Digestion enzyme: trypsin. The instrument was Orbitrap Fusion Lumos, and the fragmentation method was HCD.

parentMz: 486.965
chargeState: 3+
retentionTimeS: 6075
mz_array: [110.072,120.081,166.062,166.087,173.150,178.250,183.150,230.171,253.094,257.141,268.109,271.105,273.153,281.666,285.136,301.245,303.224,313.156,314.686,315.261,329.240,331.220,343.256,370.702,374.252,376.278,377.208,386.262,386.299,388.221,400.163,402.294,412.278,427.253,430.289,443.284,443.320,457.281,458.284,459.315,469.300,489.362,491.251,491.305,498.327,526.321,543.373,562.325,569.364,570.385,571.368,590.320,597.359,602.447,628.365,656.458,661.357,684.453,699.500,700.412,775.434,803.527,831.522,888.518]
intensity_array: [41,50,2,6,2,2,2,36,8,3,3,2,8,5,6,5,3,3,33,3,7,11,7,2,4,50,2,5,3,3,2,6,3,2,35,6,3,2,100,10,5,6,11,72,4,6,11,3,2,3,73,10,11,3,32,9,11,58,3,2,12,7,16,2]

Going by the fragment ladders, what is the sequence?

Converting the precursor at m/z 486.965 (3+) to neutral mass gives 1457.873 Da.

y ions, from the C-terminus, starting at water plus a proton (19.018):
y1 376.278: +357.260 = K(+229.16)
y2 491.305: +115.027 = D
y3 628.365: +137.060 = H
y4 775.434: +147.069 = F
y5 888.518: +113.084 = L/I
Difference between MH+ and the last y ion: 570.36 = an unread stretch

Starting from a proton (1.007), the b series reads from the N-terminus:
b1 343.256: +342.249 = L/I with the terminal +229.16
b2 458.284: +115.028 = D
b3 571.368: +113.084 = L/I
b4 684.453: +113.085 = L/I
b5 831.522: +147.069 = F
MH+ less water exceeds the last b ion by 609.35, corresponding to an unread stretch

With a calculated mass of 1457.865 Da, [TMT6plex]-LDILFHDK[TMT6plex] is the matched peptide. The mass differences alone cannot distinguish L from I.

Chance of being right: 99%
Ions assigned:
imm. H: 110.072
imm. F: 120.081
cleaved tag: 230.171
HD internal: 253.094
FH-CO internal: 257.141
FH internal: 285.136
y3++: 314.686
a1: 315.261
b1: 343.256
y1: 376.278
y4++: 388.221
FHD internal: 400.163
a2: 430.289
b2: 458.284
y2: 491.305
a3: 543.373
b3: 571.368
y3: 628.365
a4: 656.458
b4: 684.453
y4: 775.434
a5: 803.527
b5: 831.522
y5: 888.518